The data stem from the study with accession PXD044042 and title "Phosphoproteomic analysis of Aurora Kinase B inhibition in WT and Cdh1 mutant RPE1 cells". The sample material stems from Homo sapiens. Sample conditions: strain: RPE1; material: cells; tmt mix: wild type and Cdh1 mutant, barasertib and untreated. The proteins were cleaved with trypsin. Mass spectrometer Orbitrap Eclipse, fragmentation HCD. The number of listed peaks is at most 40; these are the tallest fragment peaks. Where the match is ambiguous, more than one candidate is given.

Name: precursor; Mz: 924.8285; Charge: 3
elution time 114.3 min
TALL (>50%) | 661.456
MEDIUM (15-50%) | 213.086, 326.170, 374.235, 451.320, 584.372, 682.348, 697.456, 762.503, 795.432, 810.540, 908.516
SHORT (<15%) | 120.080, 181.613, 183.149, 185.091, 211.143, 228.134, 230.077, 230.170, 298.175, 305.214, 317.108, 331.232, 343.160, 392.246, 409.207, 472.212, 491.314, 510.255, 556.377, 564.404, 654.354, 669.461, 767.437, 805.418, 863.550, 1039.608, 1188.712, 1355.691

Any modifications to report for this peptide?
Yes, this peptide has a TMTpro tag on the N-terminus, phosphorylation on S1, carbamidomethylation on C9 and a TMTpro tag on K19.

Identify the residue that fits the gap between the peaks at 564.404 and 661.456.
Difference 97.052, in line with proline (P) (residue mass 97.053).

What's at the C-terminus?
Lysine, written K.

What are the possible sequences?
  [+304.2071]-S[+79.9663]PLLLNDSC[+57.0215]SLPDLTTPLK[+304.2071]	99%

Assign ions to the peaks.
ion	m/z
y1	451.320
y2	564.404
y3	661.456
y3 2+	331.232
y4	762.503
y5	863.550
y8	1188.712
b1	472.212
b3	682.348
b4	795.432
b5	908.516
b3-H3PO4	584.372
b4-H3PO4	697.456
b5-H3PO4	810.540
b7-H3PO4	1039.608
a3	654.354
a4	767.437
int. PL-CO	183.149
int. PD-CO	185.091
int. PL	211.143
int. PD	213.086
int. LN	228.134
int. ND	230.077
int. SLP	298.175
int. NDS	317.108
int. LPD	326.170
int. LND	343.160
tag ion	305.214

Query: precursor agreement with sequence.
Theoretical m/z 924.8299; mass error -1.5 ppm.

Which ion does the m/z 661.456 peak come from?
The ion y3 gives the peak at m/z 661.456; it corresponds to the last 3 residues (PLK), charge 1+.

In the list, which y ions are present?
y1, y2, y3, y4, y5 and y8.